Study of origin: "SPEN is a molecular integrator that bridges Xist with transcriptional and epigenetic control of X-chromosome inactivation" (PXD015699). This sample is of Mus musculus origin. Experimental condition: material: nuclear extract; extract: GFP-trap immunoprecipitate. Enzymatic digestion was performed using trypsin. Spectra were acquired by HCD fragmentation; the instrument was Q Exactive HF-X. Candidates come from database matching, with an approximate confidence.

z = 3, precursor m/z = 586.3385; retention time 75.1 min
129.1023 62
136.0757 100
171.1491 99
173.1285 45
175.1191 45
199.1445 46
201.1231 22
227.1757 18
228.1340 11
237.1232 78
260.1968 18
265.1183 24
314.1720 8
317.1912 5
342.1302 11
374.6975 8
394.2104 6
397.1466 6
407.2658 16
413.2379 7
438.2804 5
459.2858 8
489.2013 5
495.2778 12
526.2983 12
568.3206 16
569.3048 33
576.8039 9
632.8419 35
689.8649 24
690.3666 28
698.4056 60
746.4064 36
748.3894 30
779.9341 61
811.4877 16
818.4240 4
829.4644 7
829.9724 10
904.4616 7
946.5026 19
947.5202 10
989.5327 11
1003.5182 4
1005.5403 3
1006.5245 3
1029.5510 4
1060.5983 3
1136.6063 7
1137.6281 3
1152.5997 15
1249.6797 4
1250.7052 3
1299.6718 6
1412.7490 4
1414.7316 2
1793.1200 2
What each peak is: 260.1968 y2 +LK; 407.2658 y3 +F; 748.3894 y6 +PED; 374.6975 y6^2; 1029.5510 y9 +APL; 698.4056 y12^2 +PIR; 779.9341 y13^2 +Y; 829.4644 y14^2 +V; 199.1445 b2 +VV; 129.1023 y1-H2O; 171.1491 a2; 342.1302 int PED; 438.2804 int PIRA; 489.2013 int PEDF; 136.0757 immonium Y; 829.9724 y14^2 isotope
Assignment: VVYPIRAPLPEDFLK
Confidence: very strong, 99%
PTMs: none
Chemical formula: C85H133N19O21
Matched intensity: 47%
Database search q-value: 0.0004
Taxon: Mus musculus
Neutral mass: 1755.994 Da